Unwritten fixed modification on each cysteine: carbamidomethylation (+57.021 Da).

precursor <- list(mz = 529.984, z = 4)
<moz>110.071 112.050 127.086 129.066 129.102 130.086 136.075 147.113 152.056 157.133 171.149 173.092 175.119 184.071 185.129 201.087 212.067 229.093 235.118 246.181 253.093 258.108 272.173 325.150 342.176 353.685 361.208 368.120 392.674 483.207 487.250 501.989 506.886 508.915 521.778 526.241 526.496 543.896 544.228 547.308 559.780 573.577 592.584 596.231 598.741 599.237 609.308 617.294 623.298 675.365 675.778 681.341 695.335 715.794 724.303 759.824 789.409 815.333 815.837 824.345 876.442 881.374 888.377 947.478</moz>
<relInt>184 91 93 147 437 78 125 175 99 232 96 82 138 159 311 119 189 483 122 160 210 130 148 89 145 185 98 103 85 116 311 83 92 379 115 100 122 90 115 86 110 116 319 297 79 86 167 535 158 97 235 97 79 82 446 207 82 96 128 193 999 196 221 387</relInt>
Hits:
#1 NNLGAEAPHQN(deam)GECHPNEK (0.90)
Mods: deamidation on N11; Formula: C85H129N29O33S; Species: Mus musculus; Precursor neutral mass: 2115.907 Da
Ion assignments: y1 at 147.113, y4 at 487.250, y6^2+ at 392.674, y11^2+ at 675.778, y12^2+ at 724.303, y12^3+ at 483.207, y13^2+ at 759.824, y13^3+ at 506.886, y14^2+ at 824.345, y15^3+ at 573.577, y16^2+ at 888.377, y16^3+ at 592.584, b2 at 229.093, b3 at 342.176, b15^2+ at 815.837, b15^3+ at 544.228, y1-18 at 129.102, y1-17 at 130.086, y10-17^2+ at 598.741, y12-17^2+ at 715.794, y14-18^2+ at 815.333, b2-17 at 212.067, b3-17 at 325.150, internal GAE at 258.108, immonium H at 110.071, y10-17^2+ M+1 at 599.237

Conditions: This one is from Mus musculus. Sample conditions: strain: Min6; material: pancreatic beta cell line cells; treatment: anti-Flag pull-down; extract: Flag immunoprecipitation eluate. Digestion protease: trypsin. Fragmentation: HCD; instrument: Orbitrap Fusion Lumos.